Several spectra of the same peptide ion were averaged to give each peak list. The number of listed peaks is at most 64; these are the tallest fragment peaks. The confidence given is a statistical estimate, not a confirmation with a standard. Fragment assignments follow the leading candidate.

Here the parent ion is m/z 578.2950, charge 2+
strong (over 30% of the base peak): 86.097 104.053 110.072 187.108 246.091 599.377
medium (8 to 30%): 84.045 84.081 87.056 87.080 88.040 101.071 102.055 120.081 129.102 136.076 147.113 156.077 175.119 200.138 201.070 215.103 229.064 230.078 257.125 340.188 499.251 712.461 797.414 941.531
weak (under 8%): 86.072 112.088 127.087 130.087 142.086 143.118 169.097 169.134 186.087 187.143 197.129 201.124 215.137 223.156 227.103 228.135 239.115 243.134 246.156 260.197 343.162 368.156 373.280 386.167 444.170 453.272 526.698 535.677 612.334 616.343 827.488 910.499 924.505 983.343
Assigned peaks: L/I immonium 86.097, b2 246.091, M immonium 104.053, H immonium 110.072, y1 156.077, y2 257.125, y7 797.414, E-H2O immonium 84.045, y4 499.251, N immonium 87.056, b2-NH3 229.064, Q immonium 101.071, E immonium 102.055, y3 386.167, y5 612.334, y8 910.499, y2-H2O 239.115, y3-H2O 368.156
Proposed sequence: MNIGQILETH
Match confidence: 0.99
Modified residues: none; Calculated monoisotopic mass: 1154.5754 Da; Taxon: Escherichia coli; Residues the ladder does not order: M1-N2, G4-Q5

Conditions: Species sampled: Escherichia coli. Fragment ions were generated by HCD.